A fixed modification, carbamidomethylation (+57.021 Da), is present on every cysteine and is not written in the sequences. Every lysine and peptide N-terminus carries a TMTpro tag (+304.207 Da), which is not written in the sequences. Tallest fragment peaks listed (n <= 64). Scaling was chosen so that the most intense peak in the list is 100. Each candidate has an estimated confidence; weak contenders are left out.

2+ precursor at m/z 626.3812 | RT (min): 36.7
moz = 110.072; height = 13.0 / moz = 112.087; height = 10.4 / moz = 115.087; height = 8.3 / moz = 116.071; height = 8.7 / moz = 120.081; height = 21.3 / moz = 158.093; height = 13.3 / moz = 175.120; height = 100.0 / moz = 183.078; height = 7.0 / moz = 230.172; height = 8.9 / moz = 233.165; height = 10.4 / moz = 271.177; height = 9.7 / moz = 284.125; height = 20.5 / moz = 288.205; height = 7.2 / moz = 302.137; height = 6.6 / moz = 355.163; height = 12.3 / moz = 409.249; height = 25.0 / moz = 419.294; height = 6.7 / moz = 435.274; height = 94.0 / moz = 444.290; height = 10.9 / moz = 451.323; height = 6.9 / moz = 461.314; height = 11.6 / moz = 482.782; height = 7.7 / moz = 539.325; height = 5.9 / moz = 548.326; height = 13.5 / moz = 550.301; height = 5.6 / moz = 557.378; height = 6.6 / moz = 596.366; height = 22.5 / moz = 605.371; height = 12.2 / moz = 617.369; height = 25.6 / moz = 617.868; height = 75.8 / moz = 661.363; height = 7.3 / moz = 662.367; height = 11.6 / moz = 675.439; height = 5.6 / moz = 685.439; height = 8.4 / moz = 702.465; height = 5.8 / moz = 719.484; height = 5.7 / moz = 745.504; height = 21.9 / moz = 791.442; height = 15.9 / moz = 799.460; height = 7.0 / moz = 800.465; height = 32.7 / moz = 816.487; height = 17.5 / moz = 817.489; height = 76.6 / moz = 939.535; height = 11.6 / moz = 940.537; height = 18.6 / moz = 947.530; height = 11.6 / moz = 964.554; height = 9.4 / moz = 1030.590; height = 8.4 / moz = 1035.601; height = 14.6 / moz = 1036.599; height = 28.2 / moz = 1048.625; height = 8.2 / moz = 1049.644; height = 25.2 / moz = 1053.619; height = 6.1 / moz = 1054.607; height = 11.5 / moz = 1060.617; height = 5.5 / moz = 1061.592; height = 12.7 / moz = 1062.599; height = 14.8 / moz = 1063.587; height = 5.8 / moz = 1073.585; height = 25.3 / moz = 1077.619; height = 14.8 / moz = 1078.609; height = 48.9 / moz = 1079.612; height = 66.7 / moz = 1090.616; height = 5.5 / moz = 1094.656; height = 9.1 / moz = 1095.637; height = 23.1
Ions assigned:
* 112.087 = Imm-R-NH3
* 120.081 = Imm-F
* 158.093 = y1-NH3
* 175.120 = y1
* 271.177 = y2-NH3
* 288.205 = y2
* 409.249 = b4++
* 435.274 = y3
* 461.314 = b1
* 482.782 = b5++
* 539.325 = b6++
* 550.301 = y4
* 557.378 = b2-NH3
* 617.369 = precursor-H2O++
* 617.868 = precursor-NH3++
* 685.439 = b3-NH3
* 702.465 = b3
* 791.442 = y6
* 800.465 = b4-NH3
* 817.489 = b4
* 947.530 = b5-NH3
* 964.554 = b5
* 1060.617 = b6-NH3
Suggested sequence: RLQDFLR
Confidence: 98%
Modifications: only the fixed ones
Chemical formula: C50[13C]7H95N15[15N]2O14
Calculated monoisotopic mass: 1250.7420 Da
Share of listed intensity explained: 49%
Order not shown by the fragments: L2-Q3

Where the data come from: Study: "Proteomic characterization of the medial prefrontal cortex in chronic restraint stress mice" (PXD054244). The biological source of the sample is Mus musculus. Proteins were digested with trypsin. Note that the instrument was Orbitrap Fusion Lumos.